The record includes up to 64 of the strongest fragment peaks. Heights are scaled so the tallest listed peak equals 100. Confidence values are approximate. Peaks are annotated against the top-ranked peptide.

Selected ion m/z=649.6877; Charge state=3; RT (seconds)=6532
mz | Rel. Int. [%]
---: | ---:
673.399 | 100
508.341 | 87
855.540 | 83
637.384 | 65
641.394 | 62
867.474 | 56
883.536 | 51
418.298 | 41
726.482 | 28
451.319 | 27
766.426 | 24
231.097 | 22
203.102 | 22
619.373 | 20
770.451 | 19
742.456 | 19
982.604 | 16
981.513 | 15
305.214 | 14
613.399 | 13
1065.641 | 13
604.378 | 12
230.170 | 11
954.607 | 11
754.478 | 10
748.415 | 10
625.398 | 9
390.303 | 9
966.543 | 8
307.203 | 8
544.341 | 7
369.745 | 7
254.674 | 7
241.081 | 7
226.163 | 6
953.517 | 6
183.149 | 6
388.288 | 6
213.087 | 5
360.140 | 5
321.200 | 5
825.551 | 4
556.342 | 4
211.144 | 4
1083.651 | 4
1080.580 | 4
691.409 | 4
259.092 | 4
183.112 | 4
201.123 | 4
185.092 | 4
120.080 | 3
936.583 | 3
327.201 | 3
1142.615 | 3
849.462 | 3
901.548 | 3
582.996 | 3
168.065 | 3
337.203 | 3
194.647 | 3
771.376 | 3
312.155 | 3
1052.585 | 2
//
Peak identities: b3-H3PO4 = 673.399; y2 = 508.341; y3 = 637.384; y5 = 867.474; b5-H3PO4 = 883.536; b1 = 418.298; y1 = 451.319; y4 = 766.426; int(TE) = 231.097; int(TE-CO) = 203.102; y3-H2O = 619.373; b4-H3PO4 = 770.451; b6-H3PO4 = 982.604; b5 = 981.513; intact tag = 305.214; b2 = 604.378; y4-H2O = 748.415; a1 = 390.303; y6 = 966.543; y2++ = 254.674; int(EE-H2O) = 241.081; y1++ = 226.163; a5 = 953.517; int(PL-CO) = 183.149; int(TE-H2O) = 213.087; int(TEE) = 360.140; int(PL) = 211.144; b7-H3PO4 = 1083.651; b6 = 1080.580; int(EE) = 259.092; int(VT-H2O) = 183.112; int(VT) = 201.123; y5-H2O = 849.462; b3 = 771.376; a6 = 1052.585
ID: [TMTpro]-IWS[Phospho]PLVTEEGK[TMTpro] (prob. 99%)
Modified residues: a TMTpro tag on the N-terminus, phosphorylation on S3 and a TMTpro tag on K11
Protein's organism: Mus musculus
Residues the ladder does not order: P4-L5

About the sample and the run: Species: Mus musculus. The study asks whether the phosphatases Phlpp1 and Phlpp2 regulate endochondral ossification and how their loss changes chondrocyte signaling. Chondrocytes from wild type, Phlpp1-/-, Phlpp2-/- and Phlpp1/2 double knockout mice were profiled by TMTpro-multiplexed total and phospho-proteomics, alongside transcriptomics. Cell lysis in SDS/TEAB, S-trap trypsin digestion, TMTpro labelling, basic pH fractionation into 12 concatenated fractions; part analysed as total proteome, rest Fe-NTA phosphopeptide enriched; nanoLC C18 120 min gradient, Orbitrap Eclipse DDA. Enzymatic digestion was performed using trypsin.